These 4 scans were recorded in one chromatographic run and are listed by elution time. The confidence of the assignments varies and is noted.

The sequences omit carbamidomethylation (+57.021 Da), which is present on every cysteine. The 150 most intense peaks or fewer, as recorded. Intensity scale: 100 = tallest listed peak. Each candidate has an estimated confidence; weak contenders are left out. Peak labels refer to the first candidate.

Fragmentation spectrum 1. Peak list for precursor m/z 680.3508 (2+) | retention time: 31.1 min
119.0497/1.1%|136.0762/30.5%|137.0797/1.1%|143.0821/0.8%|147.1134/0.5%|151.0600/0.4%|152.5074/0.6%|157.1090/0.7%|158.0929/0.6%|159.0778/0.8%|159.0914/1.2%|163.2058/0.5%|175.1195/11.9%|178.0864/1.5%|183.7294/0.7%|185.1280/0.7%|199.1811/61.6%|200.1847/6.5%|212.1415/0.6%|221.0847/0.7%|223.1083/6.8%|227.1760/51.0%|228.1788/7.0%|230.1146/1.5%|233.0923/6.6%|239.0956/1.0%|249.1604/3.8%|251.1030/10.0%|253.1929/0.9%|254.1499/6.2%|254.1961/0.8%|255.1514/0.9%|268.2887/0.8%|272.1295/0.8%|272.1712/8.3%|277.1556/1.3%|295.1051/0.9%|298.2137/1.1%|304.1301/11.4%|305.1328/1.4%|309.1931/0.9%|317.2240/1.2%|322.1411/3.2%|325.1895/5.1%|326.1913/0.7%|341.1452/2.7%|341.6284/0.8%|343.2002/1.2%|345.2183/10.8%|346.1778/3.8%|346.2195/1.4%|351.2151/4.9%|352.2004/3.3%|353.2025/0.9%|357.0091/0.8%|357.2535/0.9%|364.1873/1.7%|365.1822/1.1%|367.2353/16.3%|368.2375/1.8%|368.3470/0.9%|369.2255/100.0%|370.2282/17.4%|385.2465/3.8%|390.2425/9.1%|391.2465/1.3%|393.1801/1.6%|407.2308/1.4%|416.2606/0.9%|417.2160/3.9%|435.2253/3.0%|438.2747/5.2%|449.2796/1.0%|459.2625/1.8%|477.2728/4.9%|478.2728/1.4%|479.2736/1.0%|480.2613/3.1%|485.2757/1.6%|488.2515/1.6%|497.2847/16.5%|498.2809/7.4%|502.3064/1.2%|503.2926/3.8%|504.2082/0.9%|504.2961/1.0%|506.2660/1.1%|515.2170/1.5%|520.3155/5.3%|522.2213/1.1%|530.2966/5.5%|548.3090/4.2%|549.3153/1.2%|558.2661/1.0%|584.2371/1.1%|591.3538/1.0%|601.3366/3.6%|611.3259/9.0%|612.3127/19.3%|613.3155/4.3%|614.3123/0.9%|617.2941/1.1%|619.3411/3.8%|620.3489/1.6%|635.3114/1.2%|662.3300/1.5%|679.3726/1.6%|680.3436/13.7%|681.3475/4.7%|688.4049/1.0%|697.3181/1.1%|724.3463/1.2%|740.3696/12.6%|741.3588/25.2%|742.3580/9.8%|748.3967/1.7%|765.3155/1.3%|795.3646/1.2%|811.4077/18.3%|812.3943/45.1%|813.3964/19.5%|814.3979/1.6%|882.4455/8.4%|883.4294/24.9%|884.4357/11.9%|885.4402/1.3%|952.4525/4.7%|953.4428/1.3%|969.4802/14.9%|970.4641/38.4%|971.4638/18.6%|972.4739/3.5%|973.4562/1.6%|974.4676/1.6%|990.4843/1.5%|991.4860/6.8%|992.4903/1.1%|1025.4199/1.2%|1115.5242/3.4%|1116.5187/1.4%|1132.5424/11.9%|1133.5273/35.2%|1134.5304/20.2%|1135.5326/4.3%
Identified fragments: y1 at 175.1195, y2 at 272.1712, y3 at 369.2255, y4 at 497.2847, y5 at 612.3127, y6 at 741.3588, y7 at 812.3943, y8 at 883.4294, y9 at 970.4641, y10 at 1133.5273, b2 at 227.1760, b3 at 390.2425, b4 at 477.2728, b5 at 548.3090, b6 at 619.3411, b7 at 748.3967, b9 at 991.4860, y1-H2O at 157.1090, y1-NH3 at 158.0929, y3-H2O at 351.2151, y3-NH3 at 352.2004, y4-H2O at 479.2736, y4-NH3 at 480.2613, y7-NH3 at 795.3646, y9-H2O at 952.4525, y9-NH3 at 953.4428, y10-H2O at 1115.5242, y10-H2O^2+ at 558.2661, b4-H2O at 459.2625, b5-H2O at 530.2966, b6-H2O at 601.3366, a2 at 199.1811, a4 at 449.2796, a5 at 520.3155, a6 at 591.3538, int AA at 143.0821, int SA at 159.0778, int YS-CO at 223.1083, int SAA at 230.1146, int YS-H2O at 233.0923, int LY-CO at 249.1604, int YS at 251.1030, int LY at 277.1556, int YSA-H2O at 304.1301, int YSA at 322.1411, int N[+0.9840]QP at 341.1452, int LYS-H2O at 346.1778, int LYS at 364.1873, int YSAA at 393.1801, int LYSA at 435.2253, imm. Y at 136.0762, imm. Y M+1 at 137.0797, a2 M+1 at 200.1847, b2 M+1 at 228.1788, int YSA-H2O M+1 at 305.1328, y3-NH3 M+1 at 353.2025, y3 M+1 at 370.2282, b3 M+1 at 391.2465, b4 M+1 at 478.2728, b5 M+1 at 549.3153, y5 M+1 at 613.3155, b6 M+1 at 620.3489, y6 M+1 at 742.3580, y7 M+1 at 813.3964, y7 M+2 at 814.3979, y8 M+1 at 884.4357, y8 M+2 at 885.4402, y9 M+1 at 971.4638, y9 M+2 at 972.4739, b9 M+1 at 992.4903, y10-H2O M+1 at 1116.5187, y10 M+1 at 1134.5304, y10 M+2 at 1135.5326
Proposed peptides:
* LLYSAAEN[+0.9840]QPPR (prob. 98%)
Modified residues: deamidation on N8
Error: +3.0 ppm
Bonds covered: 10 of 11

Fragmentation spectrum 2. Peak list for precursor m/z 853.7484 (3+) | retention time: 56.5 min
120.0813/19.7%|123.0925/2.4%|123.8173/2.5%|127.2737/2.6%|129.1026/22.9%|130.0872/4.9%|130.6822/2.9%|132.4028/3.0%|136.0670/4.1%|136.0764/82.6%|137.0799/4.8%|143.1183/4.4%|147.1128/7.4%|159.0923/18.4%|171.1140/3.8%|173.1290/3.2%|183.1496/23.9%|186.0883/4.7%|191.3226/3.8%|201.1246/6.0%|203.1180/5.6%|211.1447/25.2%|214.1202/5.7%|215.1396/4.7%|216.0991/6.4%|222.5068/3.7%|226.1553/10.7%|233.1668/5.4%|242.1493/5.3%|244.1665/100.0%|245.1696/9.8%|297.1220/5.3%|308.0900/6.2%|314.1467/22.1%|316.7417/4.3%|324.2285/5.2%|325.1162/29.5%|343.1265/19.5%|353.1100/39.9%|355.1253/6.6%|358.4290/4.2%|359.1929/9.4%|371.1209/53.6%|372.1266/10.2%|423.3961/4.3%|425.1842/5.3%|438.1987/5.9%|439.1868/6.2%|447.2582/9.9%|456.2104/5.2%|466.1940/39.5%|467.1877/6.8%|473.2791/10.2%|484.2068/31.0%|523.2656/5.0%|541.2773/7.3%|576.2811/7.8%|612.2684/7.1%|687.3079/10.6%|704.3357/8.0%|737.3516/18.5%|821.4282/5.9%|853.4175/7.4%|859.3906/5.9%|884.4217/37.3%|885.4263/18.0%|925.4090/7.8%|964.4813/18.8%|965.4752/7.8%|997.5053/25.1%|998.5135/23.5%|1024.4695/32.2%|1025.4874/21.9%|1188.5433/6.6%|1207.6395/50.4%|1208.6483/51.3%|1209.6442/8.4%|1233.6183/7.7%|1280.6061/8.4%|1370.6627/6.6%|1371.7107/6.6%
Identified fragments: y1 at 147.1128, y2 at 244.1665, y3 at 359.1929, y6 at 737.3516, y7 at 884.4217, y8 at 997.5053, y10 at 1207.6395, y1-H2O at 129.1026, y1-NH3 at 130.0872, y2-H2O at 226.1553, y16-H2O^2+ at 964.4813, b3-H2O at 355.1253, int QGQ at 314.1467, int PII at 324.2285, imm. F at 120.0813, imm. Y at 136.0764, imm. Y M+1 at 137.0799, y2 M+1 at 245.1696, y7 M+1 at 885.4263, y8 M+1 at 998.5135, y10 M+1 at 1208.6483, y10 M+2 at 1209.6442
Proposed peptides:
* [+42.0106]-DNTIQGQQVYYPIIFSQYDPK (prob. 90%)
Modified residues: acetylation on the N-terminus
Error: -3.7 ppm
Bonds covered: 7 of 20

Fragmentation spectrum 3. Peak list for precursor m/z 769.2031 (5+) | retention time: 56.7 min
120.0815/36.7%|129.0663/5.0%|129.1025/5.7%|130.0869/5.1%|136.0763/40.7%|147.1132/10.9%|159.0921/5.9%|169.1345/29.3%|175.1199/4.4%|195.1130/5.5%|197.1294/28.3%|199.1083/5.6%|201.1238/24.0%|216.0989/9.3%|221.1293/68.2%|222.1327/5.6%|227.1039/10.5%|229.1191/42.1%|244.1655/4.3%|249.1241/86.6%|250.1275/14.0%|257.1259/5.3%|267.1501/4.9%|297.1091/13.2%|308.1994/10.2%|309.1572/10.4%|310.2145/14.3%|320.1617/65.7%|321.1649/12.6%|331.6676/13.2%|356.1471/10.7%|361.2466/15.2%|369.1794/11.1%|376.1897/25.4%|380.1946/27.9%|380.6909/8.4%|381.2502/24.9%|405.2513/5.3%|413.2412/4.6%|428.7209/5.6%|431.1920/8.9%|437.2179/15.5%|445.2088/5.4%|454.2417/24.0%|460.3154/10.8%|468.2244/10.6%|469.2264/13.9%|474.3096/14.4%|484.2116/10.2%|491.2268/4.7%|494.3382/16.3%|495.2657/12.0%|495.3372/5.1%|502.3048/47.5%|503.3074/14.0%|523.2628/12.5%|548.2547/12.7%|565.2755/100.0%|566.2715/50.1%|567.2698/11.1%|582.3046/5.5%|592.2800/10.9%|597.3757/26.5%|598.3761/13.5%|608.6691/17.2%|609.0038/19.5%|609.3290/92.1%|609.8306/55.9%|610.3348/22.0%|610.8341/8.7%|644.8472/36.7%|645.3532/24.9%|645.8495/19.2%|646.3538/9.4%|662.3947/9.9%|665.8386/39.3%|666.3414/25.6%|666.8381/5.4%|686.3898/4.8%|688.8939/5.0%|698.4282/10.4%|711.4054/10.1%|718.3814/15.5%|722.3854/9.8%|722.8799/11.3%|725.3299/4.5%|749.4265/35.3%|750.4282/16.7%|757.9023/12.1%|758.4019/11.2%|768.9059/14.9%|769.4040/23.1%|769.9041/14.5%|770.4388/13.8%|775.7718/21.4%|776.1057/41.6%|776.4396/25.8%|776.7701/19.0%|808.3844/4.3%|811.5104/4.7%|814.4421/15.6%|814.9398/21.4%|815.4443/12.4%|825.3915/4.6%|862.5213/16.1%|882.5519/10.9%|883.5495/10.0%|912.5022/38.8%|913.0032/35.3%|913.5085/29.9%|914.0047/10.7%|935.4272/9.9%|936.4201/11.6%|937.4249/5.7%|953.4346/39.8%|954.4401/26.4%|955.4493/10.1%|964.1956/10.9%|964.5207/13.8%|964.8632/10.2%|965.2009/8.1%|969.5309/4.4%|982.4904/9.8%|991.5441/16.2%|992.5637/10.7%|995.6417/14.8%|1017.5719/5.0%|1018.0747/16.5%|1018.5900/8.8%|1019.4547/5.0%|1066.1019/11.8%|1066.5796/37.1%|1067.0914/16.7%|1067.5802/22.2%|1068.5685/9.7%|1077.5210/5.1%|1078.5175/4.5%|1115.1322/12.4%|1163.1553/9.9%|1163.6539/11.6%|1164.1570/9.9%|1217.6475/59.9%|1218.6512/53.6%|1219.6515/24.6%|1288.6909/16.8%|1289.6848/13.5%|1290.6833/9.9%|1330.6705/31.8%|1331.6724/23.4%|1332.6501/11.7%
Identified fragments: y1 at 147.1132, y5 at 597.3757, y9 at 1077.5210, y12 at 1330.6705, y12^2+ at 665.8386, y13^2+ at 722.3854, y14^2+ at 757.9023, y15^2+ at 814.4421, y17^2+ at 912.5022, y17^3+ at 608.6691, y19^2+ at 1017.5719, y20^2+ at 1066.1019, y22^2+ at 1163.1553, y22^3+ at 775.7718, b2 at 229.1191, b3 at 376.1897, b4 at 523.2628, b7 at 825.3915, b8 at 953.4346, b12 at 1332.6501, y1-H2O at 129.1025, y1-NH3 at 130.0869, b5-H2O at 592.2800, b8-H2O at 935.4272, b8-NH3 at 936.4201, a2 at 201.1238, a4 at 495.2657, int AGQ at 257.1259, int PPL at 308.1994, int PPN at 309.1572, int LPV at 310.2145, int PGVD at 369.1794, int PPNA at 380.1946, int PVIA at 381.2502, int PPPL at 405.2513, int SSQQ at 431.1920, int QPPN at 437.2179, int SYPP at 445.2088, int PNAGQ at 468.2244, int PVIAL at 494.3382, int PPPPL at 502.3048, int PPNAGQ at 565.2755, imm. F at 120.0815, imm. Y at 136.0763, int PVIAL M+1 at 495.3372, int PPPPL M+1 at 503.3074, y5 M+1 at 598.3761, y17^3+ M+1 at 609.0038, y12^2+ M+1 at 666.3414, y12^2+ M+2 at 666.8381, y14^2+ M+1 at 758.4019, y22^3+ M+1 at 776.1057, y22^3+ M+2 at 776.4396, y22^3+ M+3 at 776.7701, y15^2+ M+1 at 814.9398, y15^2+ M+2 at 815.4443, y17^2+ M+1 at 913.0032, y17^2+ M+2 at 913.5085, y17^2+ M+3 at 914.0047, b8-NH3 M+1 at 937.4249, b8 M+1 at 954.4401, b8 M+2 at 955.4493, y9 M+1 at 1078.5175, y22^2+ M+1 at 1163.6539, y22^2+ M+2 at 1164.1570, y12 M+1 at 1331.6724
Proposed peptides:
* VEFFSSQQPPNAGQPPPPLPVIALPGVDDSYPPQKK (prob. 90%)
Modified residues: none
Error: +1.7 ppm
Bonds covered: 17 of 35

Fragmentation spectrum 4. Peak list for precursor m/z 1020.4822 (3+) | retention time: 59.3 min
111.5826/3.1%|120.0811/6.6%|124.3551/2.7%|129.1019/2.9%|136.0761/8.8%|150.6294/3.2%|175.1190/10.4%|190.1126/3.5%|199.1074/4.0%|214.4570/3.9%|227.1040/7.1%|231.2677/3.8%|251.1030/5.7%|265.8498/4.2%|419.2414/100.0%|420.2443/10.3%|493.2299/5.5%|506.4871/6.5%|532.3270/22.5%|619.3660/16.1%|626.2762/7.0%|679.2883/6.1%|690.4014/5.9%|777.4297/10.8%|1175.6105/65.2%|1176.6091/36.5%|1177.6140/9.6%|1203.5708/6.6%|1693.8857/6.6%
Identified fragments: y1 at 175.1190, y3 at 419.2414, y4 at 532.3270, y5 at 619.3660, y6 at 690.4014, y7 at 777.4297, y11 at 1175.6105, int PE-CO at 199.1074, int PE at 227.1040, int SY at 251.1030, int LSYE at 493.2299, imm. F at 120.0811, imm. Y at 136.0761, y3 M+1 at 420.2443, y11 M+1 at 1176.6091, y11 M+2 at 1177.6140
Proposed peptides:
* AVDADSGYN[+0.9840]AWLSYELQPETASASIPFR (prob. 60%)
* AVDADSGYNAWLSYELQ[+0.9840]PETASASIPFR (prob. 25%)
Localization is not certain.

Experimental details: This one is from Homo sapiens. The proteins underwent trypsin digestion. Frag. method: HCD.